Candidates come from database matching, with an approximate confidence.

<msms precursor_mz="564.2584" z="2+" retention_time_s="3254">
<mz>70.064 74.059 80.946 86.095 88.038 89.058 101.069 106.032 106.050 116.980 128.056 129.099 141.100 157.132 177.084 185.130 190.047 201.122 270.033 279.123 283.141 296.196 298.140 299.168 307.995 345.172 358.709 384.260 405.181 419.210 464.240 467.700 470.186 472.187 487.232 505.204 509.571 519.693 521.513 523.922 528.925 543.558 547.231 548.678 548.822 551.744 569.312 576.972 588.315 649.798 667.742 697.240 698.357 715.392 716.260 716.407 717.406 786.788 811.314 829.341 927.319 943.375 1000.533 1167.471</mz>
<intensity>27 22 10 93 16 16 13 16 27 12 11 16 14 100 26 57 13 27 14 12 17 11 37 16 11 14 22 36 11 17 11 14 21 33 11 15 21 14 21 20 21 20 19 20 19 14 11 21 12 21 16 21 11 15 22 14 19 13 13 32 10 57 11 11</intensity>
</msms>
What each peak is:
106.050  y1
177.084  y2
716.260  y7
829.341  y8
943.375  y9
185.130  b2
299.168  b3
88.038  y1-H2O
811.314  y8-H2O
157.132  a2
70.064  imm. P
86.095  imm. L/I
Rank 1: ALNIDMSPSAS plus a sodium ion in place of a proton (+21.982 Da), site not determined [0.90]
Protein: DUF106 domain-containing protein (HFX_2509, I3R7I1)
Position in protein: 295-305
Neutral mass: 1126.502 Da

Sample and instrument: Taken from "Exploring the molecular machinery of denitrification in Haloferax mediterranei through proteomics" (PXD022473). Derived from Haloferax mediterranei ATCC 33500. Membrane pellet solubilised with Triton X-100, enriched by DEAE-Sepharose then Q-Sepharose; TCA precipitation, reduction, alkylation, trypsin in-solution digestion, C18 desalting; Agilent 1290 LC with AdvanceBio peptide mapping column, 6550 QTOF, positive ESI, Auto MS/MS top 20. Sample conditions: strain: R-4 (ATCC 33500); material: membrane fraction (detergent micelles); genotype: wild type; treatment: anaerobic with 50 mM nitrate (denitrifying); time: 6 days anaerobic incubation; medium: 20% salt water with 0.5% yeast extract; extract: Triton X-100 solubilised membrane proteins; method: reversed-phase peptide LC, positive ESI QTOF, Auto MS/MS. Enzymatic digestion was performed using trypsin. Fragmentation: CID.